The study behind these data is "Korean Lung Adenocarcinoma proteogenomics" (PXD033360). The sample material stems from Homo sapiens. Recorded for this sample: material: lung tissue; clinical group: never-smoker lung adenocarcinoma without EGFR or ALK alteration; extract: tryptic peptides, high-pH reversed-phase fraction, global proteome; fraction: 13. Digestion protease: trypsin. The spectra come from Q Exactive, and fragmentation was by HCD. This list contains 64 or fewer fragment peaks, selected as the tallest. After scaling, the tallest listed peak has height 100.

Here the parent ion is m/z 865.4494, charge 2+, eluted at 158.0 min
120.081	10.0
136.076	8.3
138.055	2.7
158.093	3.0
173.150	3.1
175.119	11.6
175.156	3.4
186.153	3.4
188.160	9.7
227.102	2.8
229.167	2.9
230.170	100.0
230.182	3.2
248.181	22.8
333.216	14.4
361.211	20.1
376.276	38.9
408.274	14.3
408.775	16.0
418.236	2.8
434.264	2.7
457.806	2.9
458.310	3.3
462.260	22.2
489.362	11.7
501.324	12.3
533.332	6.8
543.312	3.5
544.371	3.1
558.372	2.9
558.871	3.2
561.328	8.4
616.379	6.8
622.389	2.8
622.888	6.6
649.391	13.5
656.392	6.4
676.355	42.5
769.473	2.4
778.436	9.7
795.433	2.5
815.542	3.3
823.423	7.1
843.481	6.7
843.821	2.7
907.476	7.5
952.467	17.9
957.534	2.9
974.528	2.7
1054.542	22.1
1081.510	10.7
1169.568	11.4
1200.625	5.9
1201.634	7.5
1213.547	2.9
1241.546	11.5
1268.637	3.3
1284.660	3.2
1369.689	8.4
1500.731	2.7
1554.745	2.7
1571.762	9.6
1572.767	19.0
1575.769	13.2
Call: (tmt)-MTVDFEEC(cam)LK(tmt)
Probability correct: 0.99
Elemental formula: C70[13C]8H126N14[15N]2O23S2
Monoisotopic mass: 1728.8832 Da
Intensity explained: 63%
Protein: Arf-GAP with coiled-coil, ANK repeat and PH domain-containing protein 2 (ACAP2, Q15057)
Measured neutral mass: 1728.884 Da
Residues whose order the peaks leave open: none
Peak identities: y1+ at 376.28, y2+ at 489.36, y3+ at 649.39, y4+ at 778.44, y5+ at 907.48, y6+ at 1054.54, y7+ at 1169.57, y8+ at 1268.64, y9+ at 1369.69, b1+ at 361.21, b2+ at 462.26, b3+ at 561.33, b4+ at 676.36, b5+ at 823.42, b6+ at 952.47, b7+ at 1081.51, b8+ at 1241.55, b3-H2O+ at 543.31, a1+ at 333.22, a2+ at 434.26, a3+ at 533.33, a5+ at 795.43, a8+ at 1213.55, imm. F at 120.08, cleaved tag at 230.17